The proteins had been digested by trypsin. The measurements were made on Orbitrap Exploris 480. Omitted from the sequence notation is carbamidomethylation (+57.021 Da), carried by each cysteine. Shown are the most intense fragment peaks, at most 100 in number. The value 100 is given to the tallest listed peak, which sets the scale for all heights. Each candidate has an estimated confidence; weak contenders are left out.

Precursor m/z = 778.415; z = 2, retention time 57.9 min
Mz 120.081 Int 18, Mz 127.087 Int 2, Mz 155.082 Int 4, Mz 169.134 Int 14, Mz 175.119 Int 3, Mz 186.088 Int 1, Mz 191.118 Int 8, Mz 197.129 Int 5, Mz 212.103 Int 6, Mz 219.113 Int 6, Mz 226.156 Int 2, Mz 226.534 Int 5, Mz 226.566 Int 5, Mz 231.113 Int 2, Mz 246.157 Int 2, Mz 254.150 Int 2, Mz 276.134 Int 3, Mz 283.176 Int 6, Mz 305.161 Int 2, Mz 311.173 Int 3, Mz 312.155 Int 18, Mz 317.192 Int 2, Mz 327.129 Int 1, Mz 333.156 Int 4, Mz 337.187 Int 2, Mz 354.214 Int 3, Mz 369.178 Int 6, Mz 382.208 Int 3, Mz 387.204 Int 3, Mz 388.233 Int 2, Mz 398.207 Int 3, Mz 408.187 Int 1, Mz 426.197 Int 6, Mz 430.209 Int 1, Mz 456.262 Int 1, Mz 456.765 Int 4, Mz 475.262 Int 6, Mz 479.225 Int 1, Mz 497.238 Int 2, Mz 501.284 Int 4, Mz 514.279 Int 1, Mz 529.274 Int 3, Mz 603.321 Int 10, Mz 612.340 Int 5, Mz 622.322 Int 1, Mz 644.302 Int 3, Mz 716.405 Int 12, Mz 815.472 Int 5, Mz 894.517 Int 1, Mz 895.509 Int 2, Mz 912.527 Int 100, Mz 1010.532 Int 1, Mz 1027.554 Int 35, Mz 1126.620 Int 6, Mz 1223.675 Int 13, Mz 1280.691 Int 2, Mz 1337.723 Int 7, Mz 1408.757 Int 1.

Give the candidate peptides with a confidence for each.
* FAGGPVDPVLQSAAAR, 99%

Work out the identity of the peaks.
175.119 → y1+
246.157 → y2+
317.192 → y3+
388.233 → y4+
475.262 → y5+
603.321 → y6+
716.405 → y7+
815.472 → y8+
912.527 → y9+
456.765 → y9++
1027.554 → y10+
514.279 → y10++
1126.620 → y11+
1223.675 → y12+
612.340 → y12++
1280.691 → y13+
1337.723 → y14+
1408.757 → y15+
219.113 → b2+
276.134 → b3+
333.156 → b4+
430.209 → b5+
529.274 → b6+
644.302 → b7+
894.517 → y9-H2O+
895.509 → y9-NH3+
1010.532 → y10-NH3+
191.118 → a2+
305.161 → a4+
501.284 → a6+
127.087 → int. GP-CO
155.082 → int. GP
169.134 → int. PV-CO
186.088 → int. AGG
197.129 → int. PV
212.103 → int. GGP
254.150 → int. GPV
311.173 → int. GGPV
312.155 → int. PVD
369.178 → int. GPVD
120.081 → F immonium

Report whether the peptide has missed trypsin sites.
No.

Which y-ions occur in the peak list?
y1, y2, y3, y4, y5, y6, y7, y8, y9, y10, y11, y12, y13, y14 and y15.